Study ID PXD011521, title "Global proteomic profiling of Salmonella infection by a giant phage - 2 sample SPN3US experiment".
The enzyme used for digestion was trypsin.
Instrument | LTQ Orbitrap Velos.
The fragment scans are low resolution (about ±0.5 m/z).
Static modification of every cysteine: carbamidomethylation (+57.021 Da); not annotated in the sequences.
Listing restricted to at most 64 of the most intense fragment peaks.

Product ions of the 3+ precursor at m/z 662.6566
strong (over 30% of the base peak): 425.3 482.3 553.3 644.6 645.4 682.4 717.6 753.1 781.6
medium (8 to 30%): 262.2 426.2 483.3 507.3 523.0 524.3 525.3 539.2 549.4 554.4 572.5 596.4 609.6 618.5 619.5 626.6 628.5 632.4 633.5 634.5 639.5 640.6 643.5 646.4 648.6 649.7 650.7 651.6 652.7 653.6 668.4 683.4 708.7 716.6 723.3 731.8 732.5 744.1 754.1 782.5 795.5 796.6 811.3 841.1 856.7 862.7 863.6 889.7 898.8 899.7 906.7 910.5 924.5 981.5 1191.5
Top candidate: W(kyn)DFAPLQSLELEAGYSR 85%
Molecular formula: C90H132N22O29; Backbone bonds with an ion: 11 of 16; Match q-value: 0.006
Peak labels:
* 262.2 = y(2)
* 425.3 = y(3)
* 426.2 = y(3)+i
* 482.3 = y(4)
* 483.3 = y(4)+i
* 523.0 = b(9)-H2O²⁺
* 524.3 = b(4)
* 525.3 = b(4)+i
* 553.3 = y(5)
* 554.4 = y(5)+i
* 596.4 = b(10)²⁺
* 682.4 = y(6)
* 717.6 = b(12)²⁺
* 744.1 = b(13)-H2O²⁺
* 753.1 = b(13)²⁺
* 781.6 = b(14)²⁺
* 795.5 = y(7)
* 796.6 = y(7)+i
* 841.1 = y(15)²⁺
* 898.8 = y(16)²⁺
* 906.7 = b(16)²⁺
* 924.5 = y(8)